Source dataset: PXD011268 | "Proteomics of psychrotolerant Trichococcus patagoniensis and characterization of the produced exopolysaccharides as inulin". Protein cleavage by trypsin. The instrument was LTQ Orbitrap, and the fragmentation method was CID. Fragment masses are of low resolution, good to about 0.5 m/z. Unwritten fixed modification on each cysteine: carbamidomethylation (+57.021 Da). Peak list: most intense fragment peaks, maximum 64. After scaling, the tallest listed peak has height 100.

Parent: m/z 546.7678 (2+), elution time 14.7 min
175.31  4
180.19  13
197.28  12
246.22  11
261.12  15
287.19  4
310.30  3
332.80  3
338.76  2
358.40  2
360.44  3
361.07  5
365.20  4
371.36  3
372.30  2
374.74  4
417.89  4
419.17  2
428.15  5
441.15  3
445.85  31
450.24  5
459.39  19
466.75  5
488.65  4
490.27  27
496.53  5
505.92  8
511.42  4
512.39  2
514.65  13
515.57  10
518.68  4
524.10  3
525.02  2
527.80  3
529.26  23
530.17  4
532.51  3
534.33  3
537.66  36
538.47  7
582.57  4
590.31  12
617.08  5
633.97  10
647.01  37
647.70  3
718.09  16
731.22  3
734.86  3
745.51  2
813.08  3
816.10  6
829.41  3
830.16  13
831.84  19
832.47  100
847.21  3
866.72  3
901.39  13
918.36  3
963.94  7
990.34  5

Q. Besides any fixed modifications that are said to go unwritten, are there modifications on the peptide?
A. Yes, the peptide bears oxidation on M2.

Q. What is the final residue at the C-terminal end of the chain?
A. Arginine, written R.

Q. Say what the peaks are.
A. y8+ (832.47) | y6+ (647.01) | prec-H2O++ (537.66) | b4+ (445.85) | y9++ (490.27) | y4+ (459.39) | y7+ (718.09) | b2+ (261.12) | b8-NH3+ (830.16) | b9-NH3+ (901.39) | y5+ (590.31) | y2+ (246.22) | b4-H2O+ (428.15) | b8-H2O+ (829.41) | y4-H2O+ (441.15) | b9+ (918.36) | b7-NH3+ (731.22)

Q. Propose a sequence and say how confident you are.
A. LM[+15.9949]NAGMNVAR, 99%